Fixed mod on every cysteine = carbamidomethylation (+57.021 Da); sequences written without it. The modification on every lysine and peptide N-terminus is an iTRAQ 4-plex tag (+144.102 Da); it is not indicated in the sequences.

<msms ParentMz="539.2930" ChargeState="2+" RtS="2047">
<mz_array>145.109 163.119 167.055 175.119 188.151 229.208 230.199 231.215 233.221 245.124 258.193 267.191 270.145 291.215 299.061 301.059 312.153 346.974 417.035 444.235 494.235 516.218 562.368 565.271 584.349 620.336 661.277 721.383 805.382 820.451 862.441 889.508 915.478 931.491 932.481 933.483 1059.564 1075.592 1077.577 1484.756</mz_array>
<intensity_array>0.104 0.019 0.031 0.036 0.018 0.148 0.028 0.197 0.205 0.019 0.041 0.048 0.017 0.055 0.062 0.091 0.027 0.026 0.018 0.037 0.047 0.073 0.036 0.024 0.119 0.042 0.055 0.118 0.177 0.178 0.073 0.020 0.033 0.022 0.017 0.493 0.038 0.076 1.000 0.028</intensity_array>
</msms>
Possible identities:
- AYDALSK, carrying a sodium ion in place of a proton (+21.982 Da) at an undetermined site | speculative
Peak identities: 1077.577 prec; 145.109 tag ion; 862.441 y6; 516.218 b3; 291.215 y1; 562.368 y4; 188.151 a1

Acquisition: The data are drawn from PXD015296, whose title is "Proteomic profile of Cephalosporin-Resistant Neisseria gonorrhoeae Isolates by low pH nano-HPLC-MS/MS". The biological material was derived from Neisseria gonorrhoeae. Experimental condition: material: cells; medium: GC agar; time: 20 h growth; extract: whole-cell lysate, tryptic peptides; itraq channels: reference strain ATCC 49226 (114) and three cephalosporin-resistant clinical isolates (115, 116, 117). Digestion: trypsin. Acquired on Q Exactive.